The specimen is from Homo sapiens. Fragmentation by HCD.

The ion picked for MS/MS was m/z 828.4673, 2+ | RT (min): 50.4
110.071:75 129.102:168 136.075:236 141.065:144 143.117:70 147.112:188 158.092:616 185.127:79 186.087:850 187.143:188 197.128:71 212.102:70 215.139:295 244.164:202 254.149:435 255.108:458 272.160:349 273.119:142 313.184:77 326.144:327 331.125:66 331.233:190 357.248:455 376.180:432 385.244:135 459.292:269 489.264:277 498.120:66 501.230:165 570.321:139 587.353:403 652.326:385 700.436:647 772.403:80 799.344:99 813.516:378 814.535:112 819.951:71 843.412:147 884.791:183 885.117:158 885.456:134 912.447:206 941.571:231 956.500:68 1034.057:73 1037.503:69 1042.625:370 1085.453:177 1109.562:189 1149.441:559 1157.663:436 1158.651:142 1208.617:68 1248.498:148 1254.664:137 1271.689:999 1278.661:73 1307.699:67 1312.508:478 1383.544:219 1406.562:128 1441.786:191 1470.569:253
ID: ITGINDTQILQQALK
Confidence in the match: 99%
Alternatives: none
Mods: none; Molecular formula: C72H126N20O24; Monoisotopic mass: 1654.9254 Da; Species: Homo sapiens; Neutral mass: 1654.920 Da; Residues whose order the peaks leave open: I1-T2, A13-L14
Interpreted peaks:
129.102 y1-H2O
147.112 y1
185.127 int(AL)
187.143 a2
197.128 b2-H2O
215.139 b2
244.164 a3
254.149 b3-H2O
272.160 b3
313.184 int(QAL)
331.125 int(NDT)
331.233 y3
357.248 a4
385.244 b4
459.292 y4
570.321 y5-NH3
587.353 y5
700.436 y6
813.516 y7
819.951 parent-NH3++
843.412 b8
941.571 y8
956.500 b9
1042.625 y9
1157.663 y10
1254.664 y11-NH3
1271.689 y11
1307.699 b12-H2O
1441.786 y13